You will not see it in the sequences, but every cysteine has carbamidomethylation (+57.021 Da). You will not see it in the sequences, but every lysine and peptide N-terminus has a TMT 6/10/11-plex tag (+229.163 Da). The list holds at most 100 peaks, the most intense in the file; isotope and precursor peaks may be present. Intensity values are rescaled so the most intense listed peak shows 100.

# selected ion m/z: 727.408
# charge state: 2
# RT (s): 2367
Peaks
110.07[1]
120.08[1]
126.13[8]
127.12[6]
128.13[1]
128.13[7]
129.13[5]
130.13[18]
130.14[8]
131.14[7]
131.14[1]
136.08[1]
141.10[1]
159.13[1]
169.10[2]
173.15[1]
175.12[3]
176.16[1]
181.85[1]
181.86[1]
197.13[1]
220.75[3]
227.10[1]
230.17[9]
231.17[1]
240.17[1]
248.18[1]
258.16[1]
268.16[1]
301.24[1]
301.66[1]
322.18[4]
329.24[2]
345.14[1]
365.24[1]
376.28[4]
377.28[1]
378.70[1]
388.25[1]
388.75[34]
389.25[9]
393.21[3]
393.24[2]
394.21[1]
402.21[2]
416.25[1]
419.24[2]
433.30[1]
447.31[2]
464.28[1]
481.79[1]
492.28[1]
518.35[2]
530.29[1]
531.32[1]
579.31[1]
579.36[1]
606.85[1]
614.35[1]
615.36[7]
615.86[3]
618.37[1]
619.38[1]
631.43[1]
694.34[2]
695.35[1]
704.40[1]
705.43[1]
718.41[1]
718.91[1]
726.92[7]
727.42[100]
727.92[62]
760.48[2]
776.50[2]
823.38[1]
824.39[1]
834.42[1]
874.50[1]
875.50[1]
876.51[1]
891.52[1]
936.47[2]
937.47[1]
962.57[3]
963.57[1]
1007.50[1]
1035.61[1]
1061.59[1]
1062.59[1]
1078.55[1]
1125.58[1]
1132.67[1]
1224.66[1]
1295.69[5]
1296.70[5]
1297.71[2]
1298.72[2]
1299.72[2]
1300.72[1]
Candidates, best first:
1. YWDEIAAK (prob. 99%)
Bond coverage: 6 of 7; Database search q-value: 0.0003; Taxon: Oceanidesulfovibrio marinus; Neutral mass: 1452.801 Da; Order not shown by the fragments: Y1-W2
Annotation: 126.13 (reporter ion), 127.12 (reporter ion), 128.13 (reporter ion), 128.13 (reporter ion), 129.13 (reporter ion), 130.13 (reporter ion), 130.14 (reporter ion), 131.14 (reporter ion), 131.14 (reporter ion), 136.08 (imm. Y), 230.17 (cleaved tag), 231.17 (cleaved tag iso1), 365.24 (a1), 376.28 (y1), 377.28 (y1 iso1), 447.31 (y2), 518.35 (y3), 579.31 (b2), 631.43 (y4), 694.34 (b3), 695.35 (b3 iso1), 718.41 (p-H2O^2), 718.91 (p-H2O^2 iso1), 760.48 (y5), 823.38 (b4), 824.39 (b4 iso1), 875.50 (y6), 876.51 (y6 iso1), 936.47 (b5), 937.47 (b5 iso1), 1007.50 (b6)

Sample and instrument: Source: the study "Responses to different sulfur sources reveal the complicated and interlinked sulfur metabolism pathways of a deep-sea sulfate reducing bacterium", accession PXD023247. The sample derives from Oceanidesulfovibrio marinus. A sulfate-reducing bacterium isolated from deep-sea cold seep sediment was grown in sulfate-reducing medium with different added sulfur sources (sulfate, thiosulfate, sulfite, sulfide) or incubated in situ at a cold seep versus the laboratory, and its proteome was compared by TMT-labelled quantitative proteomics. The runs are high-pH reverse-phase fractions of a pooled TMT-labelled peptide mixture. The sample: run type: fraction series; strain: CS1; material: cells. Protease: trypsin. Fragmentation was carried out by HCD, with Q Exactive Plus as the instrument.